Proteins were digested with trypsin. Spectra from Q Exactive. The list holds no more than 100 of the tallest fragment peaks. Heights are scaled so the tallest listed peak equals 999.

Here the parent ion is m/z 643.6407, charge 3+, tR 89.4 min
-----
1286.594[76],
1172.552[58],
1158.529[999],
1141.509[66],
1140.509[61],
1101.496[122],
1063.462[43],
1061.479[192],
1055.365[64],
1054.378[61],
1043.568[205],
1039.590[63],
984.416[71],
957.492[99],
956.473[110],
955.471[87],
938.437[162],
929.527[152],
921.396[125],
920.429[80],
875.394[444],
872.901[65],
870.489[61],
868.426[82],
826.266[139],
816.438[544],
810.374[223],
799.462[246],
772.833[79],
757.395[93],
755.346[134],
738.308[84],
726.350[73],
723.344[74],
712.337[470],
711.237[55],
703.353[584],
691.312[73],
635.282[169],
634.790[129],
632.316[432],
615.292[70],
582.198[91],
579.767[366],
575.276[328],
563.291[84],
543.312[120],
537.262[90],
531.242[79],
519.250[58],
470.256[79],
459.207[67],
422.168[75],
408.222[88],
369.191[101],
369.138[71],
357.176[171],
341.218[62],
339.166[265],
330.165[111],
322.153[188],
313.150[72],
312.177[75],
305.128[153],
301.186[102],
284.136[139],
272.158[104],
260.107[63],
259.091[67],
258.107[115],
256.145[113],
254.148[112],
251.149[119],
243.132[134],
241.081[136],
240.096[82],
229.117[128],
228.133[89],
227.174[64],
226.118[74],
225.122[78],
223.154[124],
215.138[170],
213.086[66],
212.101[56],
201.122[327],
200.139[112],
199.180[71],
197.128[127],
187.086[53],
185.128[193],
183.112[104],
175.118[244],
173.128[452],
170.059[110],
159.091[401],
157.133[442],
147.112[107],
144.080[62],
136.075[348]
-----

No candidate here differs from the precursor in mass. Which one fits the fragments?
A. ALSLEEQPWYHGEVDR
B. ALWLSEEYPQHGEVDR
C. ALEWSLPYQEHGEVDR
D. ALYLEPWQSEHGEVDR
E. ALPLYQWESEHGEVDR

It's A: ALSLEEQPWYHGEVDR.

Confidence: 99%
Peak identities:
ion	m/z
immonium Y	136.075
a_2	157.133
immonium W	159.091
y_1	175.118
b_2	185.128
b_3-H2O	254.148
b_3	272.158
int. SLE	330.165
int. SLEE	459.207
y_8^2+	531.242
y_5	575.276
y_9^2+	579.767
y_10-H2O^2+	634.790
y_10-NH3^2+	635.282
y_6	712.337
y_12^2+	772.833
b_8	868.426
y_14^2+	872.901
y_7	875.394
y_15-H2O^2+	920.429
y_8	1061.479
y_9-H2O	1140.509
y_9-NH3	1141.509
y_9	1158.529
y_10	1286.594